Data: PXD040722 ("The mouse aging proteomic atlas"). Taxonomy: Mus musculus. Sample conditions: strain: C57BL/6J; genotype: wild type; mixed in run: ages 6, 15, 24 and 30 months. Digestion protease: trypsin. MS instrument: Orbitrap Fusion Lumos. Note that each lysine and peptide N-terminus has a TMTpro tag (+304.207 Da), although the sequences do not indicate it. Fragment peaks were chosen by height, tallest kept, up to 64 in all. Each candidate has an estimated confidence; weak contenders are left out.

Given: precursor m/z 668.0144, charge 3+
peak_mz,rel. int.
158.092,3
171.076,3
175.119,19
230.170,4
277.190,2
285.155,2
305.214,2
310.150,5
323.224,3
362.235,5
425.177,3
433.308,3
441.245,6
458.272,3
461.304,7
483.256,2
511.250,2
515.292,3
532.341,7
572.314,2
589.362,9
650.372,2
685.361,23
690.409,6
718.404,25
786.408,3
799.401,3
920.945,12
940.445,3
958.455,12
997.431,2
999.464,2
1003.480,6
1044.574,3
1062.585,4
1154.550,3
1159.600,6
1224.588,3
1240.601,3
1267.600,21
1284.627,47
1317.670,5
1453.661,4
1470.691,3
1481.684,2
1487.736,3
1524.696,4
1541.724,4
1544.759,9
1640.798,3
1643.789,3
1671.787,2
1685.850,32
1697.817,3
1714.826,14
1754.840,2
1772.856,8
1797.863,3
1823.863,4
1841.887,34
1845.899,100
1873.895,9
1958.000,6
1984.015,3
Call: GVAGEP(+15.99)GRDGTP(+15.99)GGP(+15.99)GIR
Match probability: 75%
Other contenders: something unlisted (25%)
Fragment ions: 175.119 (y1 +R); 458.272 (y4 +P(+15.99)GI); 515.292 (y5 +G); 572.314 (y6 +G); 685.361 (y7 +P(+15.99)); 786.408 (y8 +T); 958.455 (y10 +DG); 1284.627 (y13 +P(+15.99)GR); 1470.691 (y15 +GE); 1541.724 (y16 +A); 1640.798 (y17 +V); 362.235 (b1 +G); 461.304 (b2 +V); 532.341 (b3 +A); 589.362 (b4 +G); 718.404 (b5 +E); 1044.574 (b8 +P(+15.99)GR); 1159.600 (b9 +D); 1317.670 (b11 +GT); 1487.736 (b13 +P(+15.99)G); 1544.759 (b14 +G); 1714.826 (b16 +P(+15.99)G); 158.092 (y1-NH3); 441.245 (y4-NH3); 940.445 (y10-H2O); 1154.550 (y12-NH3); 1267.600 (y13-NH3); 1453.661 (y15-NH3); 1524.696 (y16-NH3); 1697.817 (b16-NH3); 433.308 (a2); 690.409 (a5); 171.076 (internal P(+15.99)G); 511.250 (internal P(+15.99)GGP(+15.99)GI); 305.214 (whole tag)